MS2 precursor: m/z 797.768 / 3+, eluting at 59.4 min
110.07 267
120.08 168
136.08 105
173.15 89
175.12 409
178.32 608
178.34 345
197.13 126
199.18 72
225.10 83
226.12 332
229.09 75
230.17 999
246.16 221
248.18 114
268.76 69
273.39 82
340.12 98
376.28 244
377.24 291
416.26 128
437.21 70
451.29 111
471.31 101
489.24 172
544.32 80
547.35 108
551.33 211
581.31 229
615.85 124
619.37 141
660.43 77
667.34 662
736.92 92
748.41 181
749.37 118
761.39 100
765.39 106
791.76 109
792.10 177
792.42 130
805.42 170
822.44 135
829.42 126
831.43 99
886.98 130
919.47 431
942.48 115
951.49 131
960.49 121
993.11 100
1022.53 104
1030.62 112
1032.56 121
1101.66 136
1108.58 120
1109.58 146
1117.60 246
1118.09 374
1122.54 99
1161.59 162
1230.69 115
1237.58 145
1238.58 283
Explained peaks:
| m/z | ion |
|---|---|
| 175.12 | y1 |
| 660.43 | y3 |
| 451.29 | y5++ |
| 1030.62 | y6 |
| 1101.66 | y7 |
| 551.33 | y7++ |
| 1230.69 | y8 |
| 615.85 | y8++ |
| 736.92 | y10++ |
| 822.44 | y12++ |
| 886.98 | y13++ |
| 951.49 | y14++ |
| 377.24 | b1 |
| 619.37 | b3 |
| 748.41 | b4 |
| 805.42 | b5 |
| 919.47 | b6 |
| 1032.56 | b7 |
| 1161.59 | b8 |
| 942.48 | y14-H2O++ |
| 791.76 | p-H2O+++ |
| 792.10 | p-NH3+++ |
| 120.08 | imm(F) |
| 230.17 | intact tag |
Peptide call: (tmt)-FLEEGNLEEAEIQK(tmt)QR (very high)
PTMs: a TMT 6/10/11-plex tag on the N-terminus and a TMT 6/10/11-plex tag on K14 | Calculated mass: 2390.2847 Da | Matched intensity: 41% | Bonds covered: 13 of 15 | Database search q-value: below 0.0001 | From protein: Oxysterol-binding protein-related protein 3 (OSBPL3, Q9H4L5) | Protein positions: 816-831 | Protein's organism: Homo sapiens | Precursor neutral mass: 2390.282 Da | Residues whose order the peaks leave open: I12-Q13, K14-Q15

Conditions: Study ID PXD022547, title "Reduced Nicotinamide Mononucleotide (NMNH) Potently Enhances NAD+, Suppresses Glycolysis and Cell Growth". Sample origin: Homo sapiens. Conditions of this sample: material: cultured cells. The proteins had been digested by trypsin. Instrument: Orbitrap Fusion Lumos, HCD.